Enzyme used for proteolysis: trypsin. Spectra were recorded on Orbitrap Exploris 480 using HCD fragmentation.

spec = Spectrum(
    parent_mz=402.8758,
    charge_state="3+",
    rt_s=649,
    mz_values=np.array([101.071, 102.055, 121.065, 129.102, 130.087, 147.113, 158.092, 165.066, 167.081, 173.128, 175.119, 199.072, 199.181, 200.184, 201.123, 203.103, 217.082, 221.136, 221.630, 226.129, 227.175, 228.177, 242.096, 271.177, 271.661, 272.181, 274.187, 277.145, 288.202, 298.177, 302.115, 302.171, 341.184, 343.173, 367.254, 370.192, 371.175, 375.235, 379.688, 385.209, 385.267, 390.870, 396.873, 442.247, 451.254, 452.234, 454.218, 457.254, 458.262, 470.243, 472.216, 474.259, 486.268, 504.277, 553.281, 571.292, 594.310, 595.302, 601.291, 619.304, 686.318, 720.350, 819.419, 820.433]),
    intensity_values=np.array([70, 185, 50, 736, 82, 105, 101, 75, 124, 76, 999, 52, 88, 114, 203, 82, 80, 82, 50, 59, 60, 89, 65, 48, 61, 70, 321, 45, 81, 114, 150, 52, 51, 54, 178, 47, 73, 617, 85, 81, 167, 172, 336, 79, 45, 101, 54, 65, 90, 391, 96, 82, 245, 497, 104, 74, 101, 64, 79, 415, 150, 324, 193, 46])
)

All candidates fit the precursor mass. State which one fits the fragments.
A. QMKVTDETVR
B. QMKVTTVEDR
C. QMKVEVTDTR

QMKVTDETVR, listed as A.

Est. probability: 0.99
Peak identities: 101.071 = a1; 102.055 = imm E; 158.092 = y1-NH3; 173.128 = int VT-CO; 175.119 = y1; 199.072 = int TD-H2O; 201.123 = int VT; 217.082 = int TD; 242.096 = b2-H2O; 274.187 = y2; 343.173 = b6-H2O²⁺; 370.192 = b3-H2O; 371.175 = b3-NH3; 375.235 = y3; 396.873 = prec-H2O³⁺; 470.243 = b4-NH3; 474.259 = y8²⁺; 486.268 = y4-H2O; 504.277 = y4; 571.292 = b5-NH3; 601.291 = y5-H2O; 619.304 = y5; 686.318 = b6-NH3; 720.350 = y6; 819.419 = y7